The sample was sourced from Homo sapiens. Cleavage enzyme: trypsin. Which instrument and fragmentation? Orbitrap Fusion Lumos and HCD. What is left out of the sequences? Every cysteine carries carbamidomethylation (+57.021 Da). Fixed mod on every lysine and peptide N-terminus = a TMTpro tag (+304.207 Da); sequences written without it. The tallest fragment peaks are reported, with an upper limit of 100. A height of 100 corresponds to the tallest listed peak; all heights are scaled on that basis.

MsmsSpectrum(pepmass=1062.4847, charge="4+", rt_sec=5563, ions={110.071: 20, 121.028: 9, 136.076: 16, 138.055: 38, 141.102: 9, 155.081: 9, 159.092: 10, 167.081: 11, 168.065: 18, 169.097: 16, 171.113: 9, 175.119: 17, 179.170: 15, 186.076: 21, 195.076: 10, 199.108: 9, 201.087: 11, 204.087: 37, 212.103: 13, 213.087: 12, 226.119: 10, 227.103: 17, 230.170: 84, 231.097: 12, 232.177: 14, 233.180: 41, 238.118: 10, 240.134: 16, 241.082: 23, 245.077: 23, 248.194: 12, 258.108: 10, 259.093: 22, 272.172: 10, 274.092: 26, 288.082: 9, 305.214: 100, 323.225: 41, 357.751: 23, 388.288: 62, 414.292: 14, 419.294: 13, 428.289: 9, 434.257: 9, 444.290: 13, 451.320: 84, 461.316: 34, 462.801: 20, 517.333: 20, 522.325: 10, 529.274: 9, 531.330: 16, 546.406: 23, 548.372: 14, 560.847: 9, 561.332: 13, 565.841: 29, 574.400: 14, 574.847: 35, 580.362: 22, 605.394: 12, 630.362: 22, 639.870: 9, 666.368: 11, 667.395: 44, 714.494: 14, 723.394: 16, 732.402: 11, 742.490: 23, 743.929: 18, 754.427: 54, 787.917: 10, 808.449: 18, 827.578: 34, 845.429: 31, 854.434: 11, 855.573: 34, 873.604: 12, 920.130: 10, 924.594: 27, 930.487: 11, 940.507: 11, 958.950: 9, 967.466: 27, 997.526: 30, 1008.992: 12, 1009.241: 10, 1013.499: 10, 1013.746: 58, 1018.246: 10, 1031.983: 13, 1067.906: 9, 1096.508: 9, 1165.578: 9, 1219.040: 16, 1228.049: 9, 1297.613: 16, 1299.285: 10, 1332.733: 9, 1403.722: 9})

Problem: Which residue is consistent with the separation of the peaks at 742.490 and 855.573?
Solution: The residue matching the gap of 113.083 is leucine or isoleucine (L/I), residue mass 113.084.

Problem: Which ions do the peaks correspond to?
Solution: 451.320 y1, 580.362 y2, 667.395 y3, 754.427 y4, 940.507 y5, 997.526 y6, 743.929 y8^2, 808.449 y9^2, 930.487 y11^2, 461.316 b1, 574.400 b2, 742.490 b4, 855.573 b5, 428.289 b5^2, 924.594 b6-98, 462.801 b6-98^2, 531.330 b7-98^2, 546.406 a2, 714.494 a4, 827.578 a5, 110.071 imm. H, 159.092 imm. W, 305.214 whole tag

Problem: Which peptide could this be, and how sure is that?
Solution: RLPALS(ph)HS(ph)EGEEDEDEEEDEGKGWSSEK
Estimated confidence: 99%
Runners-up: nothing close

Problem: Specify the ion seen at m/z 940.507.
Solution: It is y5 at m/z 940.507: the last 5 residues (WSSEK), charge 1+.

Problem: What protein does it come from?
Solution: Peregrin (BRPF1, P55201), residues 455 to 482.